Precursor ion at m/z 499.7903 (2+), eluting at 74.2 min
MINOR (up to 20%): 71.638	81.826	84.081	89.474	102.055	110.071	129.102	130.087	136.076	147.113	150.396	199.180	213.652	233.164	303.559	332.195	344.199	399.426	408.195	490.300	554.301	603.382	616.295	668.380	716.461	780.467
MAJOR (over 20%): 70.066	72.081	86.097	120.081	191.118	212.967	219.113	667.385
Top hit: AFLLM(+15.99)FIK (prob. 0.99)
Modifications: oxidation on M5
Precursor mass error: -1.0 ppm
Share of listed intensity explained: 67%
Bonds covered: 4 of 7
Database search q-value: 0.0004
Species: Bos taurus
Observed mass: 997.566 Da
Residues whose order the peaks leave open: A1-F2, M5-I7
Peaks accounted for:
m/z 84.081: Imm-K-NH3
m/z 86.097: Imm-L/I
m/z 120.081: Imm-F
m/z 129.102: y1-H2O
m/z 130.087: y1-NH3
m/z 147.113: y1
m/z 191.118: a2
m/z 219.113: b2
m/z 332.195: b3
m/z 408.195: int LM(+15.99)F
m/z 490.300: y4-CH4SO
m/z 554.301: y4
m/z 603.382: y5-CH4SO
m/z 667.385: y5
m/z 780.467: y6

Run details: Origin (species): Bos taurus. Experimental condition: strain: German Holstein; material: kidney cortex and medulla; medium: total mixed ration, 15% crude protein. The peptides result from digestion with trypsin. The mass spectrometer was Q Exactive HF.